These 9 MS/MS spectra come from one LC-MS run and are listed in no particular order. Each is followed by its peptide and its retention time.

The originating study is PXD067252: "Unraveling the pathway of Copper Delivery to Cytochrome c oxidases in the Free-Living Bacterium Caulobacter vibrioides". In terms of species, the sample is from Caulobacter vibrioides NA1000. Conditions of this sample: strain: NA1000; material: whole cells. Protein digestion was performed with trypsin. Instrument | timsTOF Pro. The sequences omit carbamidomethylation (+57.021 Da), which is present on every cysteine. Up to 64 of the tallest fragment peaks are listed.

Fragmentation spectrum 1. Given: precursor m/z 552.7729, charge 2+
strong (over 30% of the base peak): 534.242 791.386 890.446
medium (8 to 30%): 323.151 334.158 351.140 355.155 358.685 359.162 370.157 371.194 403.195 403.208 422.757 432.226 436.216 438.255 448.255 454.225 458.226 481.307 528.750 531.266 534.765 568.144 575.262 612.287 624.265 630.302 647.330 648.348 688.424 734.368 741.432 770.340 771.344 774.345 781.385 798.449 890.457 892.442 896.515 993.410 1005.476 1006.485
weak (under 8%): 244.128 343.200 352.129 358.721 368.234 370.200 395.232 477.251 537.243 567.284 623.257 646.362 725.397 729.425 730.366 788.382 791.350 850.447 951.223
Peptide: VDVGSLMGGNR, strong
Fragment annotation:
244.13 int. VGS
343.20 a4
358.69 y7-18(2+)
371.19 b4
403.21 y4
458.23 b5
534.24 y5
630.30 y6-17
647.33 y6
734.37 y7
774.35 y8-17
791.39 y8
890.45 y9
1005.48 y10
RT (min): 32.8

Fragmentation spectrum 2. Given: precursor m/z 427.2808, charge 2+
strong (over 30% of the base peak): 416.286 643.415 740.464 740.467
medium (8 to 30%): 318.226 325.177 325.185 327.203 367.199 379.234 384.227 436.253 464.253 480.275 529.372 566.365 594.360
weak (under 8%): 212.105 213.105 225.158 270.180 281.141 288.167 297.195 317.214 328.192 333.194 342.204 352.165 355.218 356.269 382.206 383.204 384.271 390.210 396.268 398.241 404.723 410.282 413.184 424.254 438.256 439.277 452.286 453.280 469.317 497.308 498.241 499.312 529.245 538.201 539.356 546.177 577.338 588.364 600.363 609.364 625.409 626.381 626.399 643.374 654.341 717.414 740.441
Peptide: LPNIVGIK, very strong
Fragment annotation:
270.18 int. IVG
297.20 a3
317.21 y3
325.19 b3
327.20 int. NIV
384.23 int. NIVG
416.29 y4
424.25 int. PNIV
529.37 y5
566.37 a6
577.34 b6-17
594.36 b6
626.38 y6-17
643.42 y6
740.47 y7
RT (min): 35.1

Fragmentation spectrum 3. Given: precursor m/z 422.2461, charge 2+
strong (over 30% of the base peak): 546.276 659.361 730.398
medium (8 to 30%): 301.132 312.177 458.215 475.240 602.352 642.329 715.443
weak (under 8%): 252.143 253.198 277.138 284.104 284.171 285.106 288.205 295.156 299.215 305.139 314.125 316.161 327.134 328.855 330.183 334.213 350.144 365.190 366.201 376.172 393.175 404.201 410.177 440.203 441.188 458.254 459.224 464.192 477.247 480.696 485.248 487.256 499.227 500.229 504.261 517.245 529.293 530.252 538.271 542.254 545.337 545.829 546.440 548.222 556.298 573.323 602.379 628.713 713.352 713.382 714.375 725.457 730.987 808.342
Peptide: IALAYHR, very strong
Fragment annotation:
301.13 int. YH
312.18 y2
330.18 y5(2+)
458.22 y3-17
475.24 y3
485.25 int. LAYH
546.28 y4
642.33 y5-17
659.36 y5
730.40 y6
RT (min): 21.4

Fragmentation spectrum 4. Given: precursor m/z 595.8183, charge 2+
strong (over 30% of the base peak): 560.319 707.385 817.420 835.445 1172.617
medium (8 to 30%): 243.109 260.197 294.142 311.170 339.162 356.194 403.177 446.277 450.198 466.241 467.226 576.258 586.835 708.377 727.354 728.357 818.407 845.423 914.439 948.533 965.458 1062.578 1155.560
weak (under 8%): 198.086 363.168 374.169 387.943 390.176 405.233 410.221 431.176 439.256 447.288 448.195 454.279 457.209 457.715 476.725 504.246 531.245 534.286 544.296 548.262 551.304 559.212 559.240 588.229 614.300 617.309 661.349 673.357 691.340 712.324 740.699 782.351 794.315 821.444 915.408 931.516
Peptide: QNIQFNWIK, very strong
Fragment annotation:
243.11 b2
260.20 y2
339.16 b3-17
356.19 b3
390.18 int. QFN
446.28 y3
466.24 b4-18
467.23 b4-17
560.32 y4
576.26 int. QFNW
614.30 b5-17
707.39 y5
727.35 b6-18
835.45 y6
931.52 y7-17
948.53 y7
1062.58 y8
RT (min): 38.4

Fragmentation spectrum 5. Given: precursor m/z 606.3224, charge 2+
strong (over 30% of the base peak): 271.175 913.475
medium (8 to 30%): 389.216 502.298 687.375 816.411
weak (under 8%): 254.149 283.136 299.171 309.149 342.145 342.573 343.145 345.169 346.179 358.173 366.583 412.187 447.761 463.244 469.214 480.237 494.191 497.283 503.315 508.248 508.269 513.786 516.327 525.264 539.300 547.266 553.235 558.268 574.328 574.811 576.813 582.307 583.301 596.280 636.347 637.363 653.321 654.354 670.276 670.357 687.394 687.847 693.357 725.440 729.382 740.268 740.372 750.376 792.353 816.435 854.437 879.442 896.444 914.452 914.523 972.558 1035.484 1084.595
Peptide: GAGLPENALVDR, very strong
Fragment annotation:
271.18 a4
299.17 b4
389.22 y3
502.30 y4
513.79 y9(2+)
525.26 b6
670.36 y6-17
687.38 y6
816.41 y7
896.44 y8-17
913.48 y8
RT (min): 31.2

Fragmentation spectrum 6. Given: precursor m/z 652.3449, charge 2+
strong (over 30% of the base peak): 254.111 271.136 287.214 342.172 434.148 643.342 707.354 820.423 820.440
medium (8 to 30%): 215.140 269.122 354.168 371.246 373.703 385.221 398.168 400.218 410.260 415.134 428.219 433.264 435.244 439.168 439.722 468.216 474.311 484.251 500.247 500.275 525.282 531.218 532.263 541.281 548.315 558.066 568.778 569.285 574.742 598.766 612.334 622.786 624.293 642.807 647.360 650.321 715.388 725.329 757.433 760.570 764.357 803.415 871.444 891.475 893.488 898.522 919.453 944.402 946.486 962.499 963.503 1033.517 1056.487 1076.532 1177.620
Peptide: QAAAAAGQSLLM[Oxidation]R, very strong
Fragment annotation:
254.11 b3-17
271.14 b3
342.17 b4
373.70 y6-17(2+)
435.24 y3
484.25 b6
541.28 b7
548.32 y4
643.34 parent-18(2+)
803.42 y7-17
820.44 y7
891.48 y8
962.50 y9
RT (min): 26.7

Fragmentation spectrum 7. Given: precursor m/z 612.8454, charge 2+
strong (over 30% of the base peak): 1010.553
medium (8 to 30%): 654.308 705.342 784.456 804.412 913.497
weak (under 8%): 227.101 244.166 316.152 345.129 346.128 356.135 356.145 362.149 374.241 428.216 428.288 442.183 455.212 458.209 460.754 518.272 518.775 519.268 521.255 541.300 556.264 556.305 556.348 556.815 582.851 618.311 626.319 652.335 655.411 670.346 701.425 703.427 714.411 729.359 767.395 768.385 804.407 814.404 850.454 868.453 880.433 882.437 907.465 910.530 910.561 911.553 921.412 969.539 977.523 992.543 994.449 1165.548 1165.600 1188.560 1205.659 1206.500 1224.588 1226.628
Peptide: LTPEEVQALPK, very strong
Fragment annotation:
244.17 y2
356.15 int. PEE
428.22 int. EVQA
428.29 y4
455.21 int. PEEV
556.31 y10(2+)
556.35 y5
654.31 int. PEEVQA
655.41 y6
784.46 y7
868.45 b8
913.50 y8
992.54 y9-18
1010.55 y9
RT (min): 31.1

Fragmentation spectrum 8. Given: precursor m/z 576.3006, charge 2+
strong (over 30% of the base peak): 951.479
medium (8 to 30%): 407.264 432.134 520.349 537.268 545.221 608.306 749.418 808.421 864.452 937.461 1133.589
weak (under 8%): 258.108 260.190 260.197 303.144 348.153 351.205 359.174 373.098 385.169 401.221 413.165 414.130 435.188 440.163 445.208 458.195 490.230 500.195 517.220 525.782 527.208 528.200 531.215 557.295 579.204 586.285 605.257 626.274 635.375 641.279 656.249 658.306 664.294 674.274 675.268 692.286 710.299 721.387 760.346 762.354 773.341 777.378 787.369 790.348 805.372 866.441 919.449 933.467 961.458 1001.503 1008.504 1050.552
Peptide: TVSDNDLFLK, very strong
Fragment annotation:
260.20 y2
385.17 b4-18
407.26 y3
432.13 int. SDND
490.23 int. NDLF
500.20 b5-17
517.22 b5
520.35 y4
525.78 y9(2+)
635.38 y5
749.42 y6
864.45 y7
933.47 y8-18
951.48 y8
1050.55 y9
RT (min): 34.3

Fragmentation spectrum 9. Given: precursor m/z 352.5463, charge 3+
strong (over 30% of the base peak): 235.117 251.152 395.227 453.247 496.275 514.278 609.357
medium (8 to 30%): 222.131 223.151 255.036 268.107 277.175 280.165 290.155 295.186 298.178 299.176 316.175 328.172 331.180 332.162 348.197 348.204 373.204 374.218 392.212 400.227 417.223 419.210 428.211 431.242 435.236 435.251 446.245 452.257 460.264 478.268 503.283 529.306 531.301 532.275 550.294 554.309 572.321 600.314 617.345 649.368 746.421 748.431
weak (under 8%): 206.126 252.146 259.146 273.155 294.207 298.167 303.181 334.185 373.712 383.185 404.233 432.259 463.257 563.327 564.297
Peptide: VIPHLTTFK, very strong
Fragment annotation:
373.71 y6(2+)
395.23 y3
478.27 y4-18
496.28 y4
609.36 y5
746.42 y6
RT (min): 30.5